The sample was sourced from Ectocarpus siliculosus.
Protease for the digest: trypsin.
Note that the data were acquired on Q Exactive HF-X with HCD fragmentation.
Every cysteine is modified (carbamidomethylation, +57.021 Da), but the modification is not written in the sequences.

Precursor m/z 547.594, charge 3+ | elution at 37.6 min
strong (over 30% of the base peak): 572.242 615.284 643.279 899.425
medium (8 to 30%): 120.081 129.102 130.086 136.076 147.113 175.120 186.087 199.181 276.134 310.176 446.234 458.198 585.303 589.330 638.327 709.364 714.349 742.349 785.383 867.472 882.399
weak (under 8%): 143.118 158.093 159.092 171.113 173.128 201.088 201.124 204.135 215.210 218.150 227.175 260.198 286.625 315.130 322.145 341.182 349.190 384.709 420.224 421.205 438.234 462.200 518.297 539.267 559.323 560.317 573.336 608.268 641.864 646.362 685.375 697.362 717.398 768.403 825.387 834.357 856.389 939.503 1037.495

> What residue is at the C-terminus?
Lysine (K)

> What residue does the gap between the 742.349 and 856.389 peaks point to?
The gap is 114.040, which matches asparagine (N), residue mass 114.043.

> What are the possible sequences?
RGEDNAVNAEFQYK - near certain

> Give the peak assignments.
b6 643.279, b5 572.242, y7 899.425, a6 615.284, y5 714.349, y1-H2O 129.102, y4 585.303, y1 147.113, b7 742.349, F immonium 120.081, y6 785.383, b4 458.198, y2 310.176, y1-NH3 130.086, NA internal 186.087, Y immonium 136.076, y7-NH3 882.399, FQ internal 276.134, NA-CO internal 158.093, b6++ 322.145, y3-NH3 421.205, y3 438.234, b8 856.389, NAE internal 315.130, y3-H2O 420.224, NAEF internal 462.200, b5++ 286.625, AV-CO internal 143.118, AE internal 201.088, AV internal 171.113

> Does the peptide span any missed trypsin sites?
Yes: after R1 (1 in all).

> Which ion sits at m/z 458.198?
The peak at m/z 458.198 comes from b4, that is, the first 4 residues (RGED), charge 1+.

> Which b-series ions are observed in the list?
b4, b5, b6, b7 and b8.